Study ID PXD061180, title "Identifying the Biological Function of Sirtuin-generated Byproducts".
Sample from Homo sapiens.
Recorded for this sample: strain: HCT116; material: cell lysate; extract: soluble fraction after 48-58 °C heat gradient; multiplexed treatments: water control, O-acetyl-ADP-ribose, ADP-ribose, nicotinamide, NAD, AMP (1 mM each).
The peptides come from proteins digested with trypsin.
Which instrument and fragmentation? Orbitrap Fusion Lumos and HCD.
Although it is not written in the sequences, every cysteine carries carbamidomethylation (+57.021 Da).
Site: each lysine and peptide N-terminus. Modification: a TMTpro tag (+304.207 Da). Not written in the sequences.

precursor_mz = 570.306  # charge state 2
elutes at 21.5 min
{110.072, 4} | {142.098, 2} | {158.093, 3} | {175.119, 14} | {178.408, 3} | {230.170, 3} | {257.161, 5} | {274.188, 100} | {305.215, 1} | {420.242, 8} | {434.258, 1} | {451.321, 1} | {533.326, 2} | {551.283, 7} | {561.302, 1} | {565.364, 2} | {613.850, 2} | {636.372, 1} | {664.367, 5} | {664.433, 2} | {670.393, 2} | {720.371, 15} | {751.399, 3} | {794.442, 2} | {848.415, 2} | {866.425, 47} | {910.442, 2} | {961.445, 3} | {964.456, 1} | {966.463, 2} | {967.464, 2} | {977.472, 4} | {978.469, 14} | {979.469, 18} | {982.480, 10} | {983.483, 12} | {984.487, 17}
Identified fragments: 158.09 y1-NH3, 175.12 y1, 257.16 y2-NH3, 274.19 y2, 305.22 tag ion, 420.24 b1, 551.28 b2, 561.30 precursor-H2O^2+, 636.37 a3, 664.37 b3, 720.37 y6, 751.40 b4, 848.42 b5-H2O, 866.43 b5
ID: DMLSDVR (prob. 99%)
PTMs: only the fixed ones
Chemical formula: C41[13C]7H83N11[15N]2O16S
Calculated monoisotopic mass: 1138.5977 Da
Explained intensity: 66%
Backbone bonds with an ion: 6 of 6
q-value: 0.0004
Measured neutral mass: 1138.597 Da
Residues the ladder does not order: none